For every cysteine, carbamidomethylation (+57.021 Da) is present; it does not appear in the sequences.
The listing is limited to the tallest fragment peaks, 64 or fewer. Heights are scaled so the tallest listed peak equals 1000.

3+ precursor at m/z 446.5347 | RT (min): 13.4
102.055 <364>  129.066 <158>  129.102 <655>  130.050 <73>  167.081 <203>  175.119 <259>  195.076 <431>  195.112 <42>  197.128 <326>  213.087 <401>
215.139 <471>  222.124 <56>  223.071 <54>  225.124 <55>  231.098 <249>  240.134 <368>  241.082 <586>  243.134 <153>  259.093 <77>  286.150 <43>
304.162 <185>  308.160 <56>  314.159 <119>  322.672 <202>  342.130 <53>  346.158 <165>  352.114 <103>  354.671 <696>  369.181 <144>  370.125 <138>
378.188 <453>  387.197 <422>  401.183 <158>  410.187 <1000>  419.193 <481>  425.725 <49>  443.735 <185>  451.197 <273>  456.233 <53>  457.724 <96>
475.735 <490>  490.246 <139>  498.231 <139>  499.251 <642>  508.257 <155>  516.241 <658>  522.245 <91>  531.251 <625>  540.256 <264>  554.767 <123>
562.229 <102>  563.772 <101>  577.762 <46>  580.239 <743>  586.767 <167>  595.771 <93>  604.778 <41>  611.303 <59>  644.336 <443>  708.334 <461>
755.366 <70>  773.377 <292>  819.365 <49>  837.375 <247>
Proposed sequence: EEELEKEM[+15.9949]ER
Estimated confidence: confident
Other contenders: none
Modified residues: oxidation on M8
Elemental formula: C53H88N14O24S
Theoretical neutral mass: 1336.5817 Da
Mass error: +0.5 ppm
Backbone bonds with an ion: 9 of 9
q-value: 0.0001
Matched peaks: a1 (102.055); y1 (175.119); internal EL-28 (215.139); internal EL-18 (225.124); a2 (231.098); b2-18 (241.082); internal EL (243.134); b2 (259.093); y2-18 (286.150); y2 (304.162); y5-64^2 (322.672); y5-17^2 (346.158); y5^2 (354.671); b3-18 (370.125); y3-64 (387.197); y6-18^2 (410.187); y6^2 (419.193); y7-64^2 (443.735); y3 (451.197); y7^2 (475.735); y8-64^2 (508.257); y4-64 (516.241); y8-18^2 (531.251); y8^2 (540.256); y4-18 (562.229); y4 (580.239); y9-18^2 (595.771); y9^2 (604.778); y5-64 (644.336); y5 (708.334); y6-64 (773.377); y6-18 (819.365); y6 (837.375)

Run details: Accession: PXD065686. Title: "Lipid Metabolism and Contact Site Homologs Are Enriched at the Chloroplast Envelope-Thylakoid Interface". The sample material stems from Lathyrus oleraceus. Sample details: material: chloroplast membrane fraction; extract: sucrose gradient membrane fraction, in-gel tryptic digest. For digestion, trypsin was used. Analysis was carried out on Orbitrap Eclipse.